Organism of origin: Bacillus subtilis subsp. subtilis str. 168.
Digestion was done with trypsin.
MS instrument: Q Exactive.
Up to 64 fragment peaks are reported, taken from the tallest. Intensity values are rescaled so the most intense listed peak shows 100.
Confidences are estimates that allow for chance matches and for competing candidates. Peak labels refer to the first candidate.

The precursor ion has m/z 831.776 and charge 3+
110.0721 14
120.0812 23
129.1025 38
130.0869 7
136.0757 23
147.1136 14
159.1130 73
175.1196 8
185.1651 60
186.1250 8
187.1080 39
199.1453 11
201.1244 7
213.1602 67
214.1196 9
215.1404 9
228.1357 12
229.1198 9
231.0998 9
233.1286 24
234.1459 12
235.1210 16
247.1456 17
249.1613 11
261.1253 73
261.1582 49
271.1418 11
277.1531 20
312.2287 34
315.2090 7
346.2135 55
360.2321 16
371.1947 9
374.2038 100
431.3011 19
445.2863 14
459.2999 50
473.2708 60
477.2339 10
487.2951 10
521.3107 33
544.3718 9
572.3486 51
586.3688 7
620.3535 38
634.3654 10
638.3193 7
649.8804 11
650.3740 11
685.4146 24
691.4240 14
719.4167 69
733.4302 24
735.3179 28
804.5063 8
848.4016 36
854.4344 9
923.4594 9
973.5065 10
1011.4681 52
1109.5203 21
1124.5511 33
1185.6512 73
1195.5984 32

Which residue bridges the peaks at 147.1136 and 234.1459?
The residue mass of serine (S) is 87.0320, which matches the gap of 87.0323.

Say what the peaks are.
F immonium: 120.0812
y1-H2O: 129.1025
y1-NH3: 130.0869
Y immonium: 136.0757
y1: 147.1136
a2: 185.1651
b2: 213.1602
y2: 234.1459
b3: 360.2321
int. IQE: 371.1947
y4: 477.2339
b11++: 649.8804
b13-NH3++: 733.4302
y6: 735.3179
y7: 848.4016
y8: 1011.4681
y9: 1124.5511
b10: 1185.6512
y10: 1195.5984

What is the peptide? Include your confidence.
VLFEKPTIQELALYLEENESK
Estimated confidence: high, 99%

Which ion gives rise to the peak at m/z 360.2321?
The signal at m/z 360.2321 is annotated b3: the first 3 residues (VLF), charge 1+.